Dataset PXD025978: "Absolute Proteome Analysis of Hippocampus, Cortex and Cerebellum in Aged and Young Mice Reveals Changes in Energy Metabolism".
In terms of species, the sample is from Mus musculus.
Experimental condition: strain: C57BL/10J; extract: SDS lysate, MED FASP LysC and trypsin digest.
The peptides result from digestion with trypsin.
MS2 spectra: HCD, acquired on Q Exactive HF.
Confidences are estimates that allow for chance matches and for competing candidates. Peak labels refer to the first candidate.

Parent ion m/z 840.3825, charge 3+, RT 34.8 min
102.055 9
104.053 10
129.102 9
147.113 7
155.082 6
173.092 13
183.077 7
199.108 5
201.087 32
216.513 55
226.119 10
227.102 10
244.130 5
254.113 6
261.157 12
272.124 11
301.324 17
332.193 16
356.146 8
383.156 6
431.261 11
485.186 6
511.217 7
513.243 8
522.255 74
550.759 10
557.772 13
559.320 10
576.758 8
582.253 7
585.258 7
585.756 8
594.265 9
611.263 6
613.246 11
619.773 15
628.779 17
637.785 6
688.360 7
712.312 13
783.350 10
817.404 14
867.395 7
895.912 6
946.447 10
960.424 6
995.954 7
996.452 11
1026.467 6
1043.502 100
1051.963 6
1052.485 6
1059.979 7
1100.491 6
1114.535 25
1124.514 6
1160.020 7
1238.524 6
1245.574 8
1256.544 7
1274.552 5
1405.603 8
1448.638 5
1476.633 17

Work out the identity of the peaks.
147.113 -> y1 | 261.157 -> y2 | 332.193 -> y3 | 431.261 -> y4 | 559.320 -> y5 | 688.360 -> y6 | 817.404 -> y7 | 946.447 -> y8 | 1043.502 -> y9 | 522.255 -> y9^2+ | 1114.535 -> y10 | 557.772 -> y10^2+ | 1245.574 -> y11 | 895.912 -> y16^2+ | 960.424 -> y17^2+ | 995.954 -> y18^2+ | 1059.979 -> y19^2+ | 1124.514 -> y20^2+ | 1160.020 -> y21^2+ | 201.087 -> b2 | 272.124 -> b3 | 1100.491 -> b10 | 550.759 -> b10^2+ | 594.265 -> b11^2+ | 1274.552 -> b12 | 637.785 -> b12^2+ | 1405.603 -> b13 | 1476.633 -> b14 | 129.102 -> y1-H2O | 1026.467 -> y9-NH3 | 513.243 -> y9-H2O^2+ | 183.077 -> b2-H2O | 254.113 -> b3-H2O | 383.156 -> b4-H2O | 511.217 -> b5-H2O | 582.253 -> b6-H2O | 867.395 -> b8-H2O | 585.258 -> b11-H2O^2+ | 585.756 -> b11-NH3^2+ | 1256.544 -> b12-H2O | 628.779 -> b12-H2O^2+ | 102.055 -> a1 | 173.092 -> a2 | 244.130 -> a3 | 1448.638 -> a14 | 199.108 -> internal-PE-CO | 227.102 -> internal-PE | 356.146 -> internal-PEE | 485.186 -> internal-PEEE | 613.246 -> internal-PEEEQ | 712.312 -> internal-PEEEQV | 104.053 -> Imm-M | 996.452 -> y18^2+ isotope

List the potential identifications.
EAAEQAERSQSSMAPEEEQVANK (99%)

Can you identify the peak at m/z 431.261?
The signal at m/z 431.261 is annotated y4: the last 4 residues (VANK), charge 1+.

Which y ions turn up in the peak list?
y1, y2, y3, y4, y5, y6, y7, y8, y9, y10, y11, y16, y17, y18, y19, y20 and y21.

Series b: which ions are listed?
b2, b3, b10, b11, b12, b13 and b14.